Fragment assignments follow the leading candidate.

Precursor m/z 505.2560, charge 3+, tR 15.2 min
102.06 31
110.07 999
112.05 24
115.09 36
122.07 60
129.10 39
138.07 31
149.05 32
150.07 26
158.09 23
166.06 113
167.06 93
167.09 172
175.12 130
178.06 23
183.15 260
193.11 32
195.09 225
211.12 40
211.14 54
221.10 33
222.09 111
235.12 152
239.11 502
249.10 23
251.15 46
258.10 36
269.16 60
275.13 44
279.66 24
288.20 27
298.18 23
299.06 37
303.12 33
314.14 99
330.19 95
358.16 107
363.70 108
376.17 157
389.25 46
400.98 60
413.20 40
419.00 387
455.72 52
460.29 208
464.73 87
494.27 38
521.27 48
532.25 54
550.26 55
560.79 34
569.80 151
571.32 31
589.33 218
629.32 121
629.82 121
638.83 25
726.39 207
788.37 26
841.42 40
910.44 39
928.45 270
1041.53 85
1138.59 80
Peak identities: 175.12 = y1, 288.20 = y2, 389.25 = y3, 460.29 = y4, 589.33 = y5, 726.39 = y6, 363.70 = y6²⁺, 841.42 = y7, 928.45 = y8, 464.73 = y8²⁺, 1041.53 = y9, 521.27 = y9²⁺, 1138.59 = y10, 569.80 = y10²⁺, 239.11 = b2, 376.17 = b3, 788.37 = b7, 158.09 = y1-NH3, 571.32 = y5-H2O, 910.44 = y8-H2O, 455.72 = y8-H2O²⁺, 560.79 = y10-H2O²⁺, 629.32 = y11-H2O²⁺, 221.10 = b2-H2O, 358.16 = b3-H2O, 211.12 = a2, 183.15 = PL-CO internal, 211.14 = PL internal, 235.12 = HP internal, 275.13 = HH internal, 298.18 = PLS internal, 413.20 = PLSD internal, 550.26 = PLSDH internal, 102.06 = imm E, 110.07 = imm H, 629.82 = y11-H2O²⁺ isotope
ID: THHPLSDHEATLR, 50% or THHPISDHEATLR, 50%
I/L variants: identical fragment masses.
Neutral mass: 1512.746 Da

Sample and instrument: Source organism: Homo sapiens. Sample details: strain: EBV-transformed B-lymphoblastoid cell line; material: cells; medium: RPMI with 10% fetal calf serum; extract: HLA-DQ bound peptides, anti-DQ affinity purification and acid elution; method: nano-LC C18, Q Exactive data-dependent acquisition, positive mode. Fragment ions were generated by HCD.